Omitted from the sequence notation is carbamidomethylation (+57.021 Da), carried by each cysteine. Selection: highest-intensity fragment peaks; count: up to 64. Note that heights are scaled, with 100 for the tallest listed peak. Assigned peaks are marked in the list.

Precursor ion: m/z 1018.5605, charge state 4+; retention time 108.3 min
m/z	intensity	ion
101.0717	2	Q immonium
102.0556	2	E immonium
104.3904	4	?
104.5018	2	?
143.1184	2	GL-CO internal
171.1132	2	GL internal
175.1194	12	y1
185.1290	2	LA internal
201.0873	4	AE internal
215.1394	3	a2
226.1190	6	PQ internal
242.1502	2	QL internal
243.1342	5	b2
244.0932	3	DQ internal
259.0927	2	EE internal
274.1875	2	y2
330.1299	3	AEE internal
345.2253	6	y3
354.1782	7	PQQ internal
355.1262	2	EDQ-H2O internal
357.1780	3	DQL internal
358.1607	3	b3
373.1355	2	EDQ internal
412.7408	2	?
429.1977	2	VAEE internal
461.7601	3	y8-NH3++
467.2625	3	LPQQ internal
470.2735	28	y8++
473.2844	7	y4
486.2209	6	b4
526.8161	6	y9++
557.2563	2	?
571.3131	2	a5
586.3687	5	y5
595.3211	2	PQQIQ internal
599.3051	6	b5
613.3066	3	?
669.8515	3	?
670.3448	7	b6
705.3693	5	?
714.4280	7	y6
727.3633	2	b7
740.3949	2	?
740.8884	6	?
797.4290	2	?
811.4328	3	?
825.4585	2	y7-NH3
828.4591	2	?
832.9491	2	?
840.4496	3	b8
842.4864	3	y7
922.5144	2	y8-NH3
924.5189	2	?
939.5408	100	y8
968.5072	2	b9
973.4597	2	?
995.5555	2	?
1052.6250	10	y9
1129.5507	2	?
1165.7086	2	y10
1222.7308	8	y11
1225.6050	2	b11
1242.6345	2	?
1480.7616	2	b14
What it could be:
#1 LEDQLAGLQQELAALALK(gg)QSSVAEEVGLLPQQIQAVR (confidence 99%)
Mods: a diglycine remnant of ubiquitin on K18 | Elemental formula: C177H300N50O59 | Share of listed intensity explained: 87% | Bonds covered: 21 of 36 | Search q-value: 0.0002 | Observed mass: 4070.213 Da | Order not shown by the fragments: L1-E2, Q10-E11, L12-A14, L15-V26

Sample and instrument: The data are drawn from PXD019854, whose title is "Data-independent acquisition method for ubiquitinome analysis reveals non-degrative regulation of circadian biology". Origin (species): Homo sapiens. Sample details: strain: U2OS; material: cells; treatment: MG132 (proteasome inhibitor); dose: 10 µM; time: 4 h; medium: DMEM with 10% fetal bovine serum; extract: diGly (K-ε-GG) antibody enrichment; fraction: pool P1. The proteins had been digested by trypsin. Instrument used: Q Exactive. Fragmentation used: HCD.